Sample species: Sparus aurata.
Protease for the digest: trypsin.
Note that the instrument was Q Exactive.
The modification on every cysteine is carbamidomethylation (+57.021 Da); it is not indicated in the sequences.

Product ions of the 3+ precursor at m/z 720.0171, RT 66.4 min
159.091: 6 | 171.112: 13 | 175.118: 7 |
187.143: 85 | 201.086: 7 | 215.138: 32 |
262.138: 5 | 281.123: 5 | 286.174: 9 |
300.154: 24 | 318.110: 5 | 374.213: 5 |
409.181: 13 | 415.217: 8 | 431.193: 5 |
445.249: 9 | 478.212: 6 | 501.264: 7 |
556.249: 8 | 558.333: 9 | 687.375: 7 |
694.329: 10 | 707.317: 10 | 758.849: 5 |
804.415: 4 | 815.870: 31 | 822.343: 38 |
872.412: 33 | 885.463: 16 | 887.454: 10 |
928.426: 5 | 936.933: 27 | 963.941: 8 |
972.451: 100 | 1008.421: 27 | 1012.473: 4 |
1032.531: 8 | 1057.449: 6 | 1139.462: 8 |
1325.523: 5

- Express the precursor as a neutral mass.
  The neutral mass is 2157.029 Da, from (m/z − 1.00728) × 3.

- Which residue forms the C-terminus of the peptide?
  R (arginine).

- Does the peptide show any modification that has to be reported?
  No, there is none to report.

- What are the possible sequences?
  TLAEINENRDDAEELAAQR [0.99]

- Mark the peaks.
  175.118 y1
374.213 y3
445.249 y4
558.333 y5
687.375 y6
887.454 y8
694.329 y12++
758.849 y13++
815.870 y14++
872.412 y15++
936.933 y16++
972.451 y17++
215.138 b2
286.174 b3
415.217 b4
928.426 b17++
963.941 y17-NH3++
187.143 a2
201.086 int(AE)